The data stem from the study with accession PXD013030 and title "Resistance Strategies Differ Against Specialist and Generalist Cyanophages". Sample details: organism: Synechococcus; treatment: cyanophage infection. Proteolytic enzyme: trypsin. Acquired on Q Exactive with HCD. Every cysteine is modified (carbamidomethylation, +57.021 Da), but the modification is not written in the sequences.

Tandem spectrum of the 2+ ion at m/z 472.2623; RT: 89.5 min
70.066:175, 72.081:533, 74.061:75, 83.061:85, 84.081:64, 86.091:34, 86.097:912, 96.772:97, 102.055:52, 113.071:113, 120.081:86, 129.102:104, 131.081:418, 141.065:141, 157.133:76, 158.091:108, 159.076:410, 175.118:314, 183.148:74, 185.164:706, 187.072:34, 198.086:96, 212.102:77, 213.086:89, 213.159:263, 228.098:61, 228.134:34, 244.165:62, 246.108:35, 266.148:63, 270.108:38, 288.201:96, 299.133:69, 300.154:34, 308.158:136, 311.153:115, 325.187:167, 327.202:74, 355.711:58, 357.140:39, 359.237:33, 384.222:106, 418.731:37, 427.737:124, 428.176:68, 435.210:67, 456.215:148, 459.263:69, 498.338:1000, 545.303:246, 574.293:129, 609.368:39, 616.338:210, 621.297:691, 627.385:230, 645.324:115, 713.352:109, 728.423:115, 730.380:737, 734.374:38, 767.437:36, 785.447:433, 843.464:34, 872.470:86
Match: ASGTEPLLR 99%
PTMs: none | Formula: C40H70N12O14 | Theoretical neutral mass: 942.5134 Da | Error: -3.6 ppm | Share of listed intensity explained: 47% | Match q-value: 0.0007
Peak assignments:
70.066 immonium P
74.061 immonium T
86.097 immonium L/I
102.055 immonium E
131.081 a2+
141.065 b2-H2O+
158.091 y1-NH3+
159.076 b2+
175.118 y1+
198.086 b3-H2O+
228.098 SGT-H2O internal
246.108 SGT internal
288.201 y2+
299.133 b4-H2O+
355.711 y6-H2O++
384.222 y7-H2O++
427.737 y8-H2O++
428.176 b5-H2O+
498.338 y4+
609.368 y5-H2O+
627.385 y5+
728.423 y6+
767.437 y7-H2O+
785.447 y7+
872.470 y8+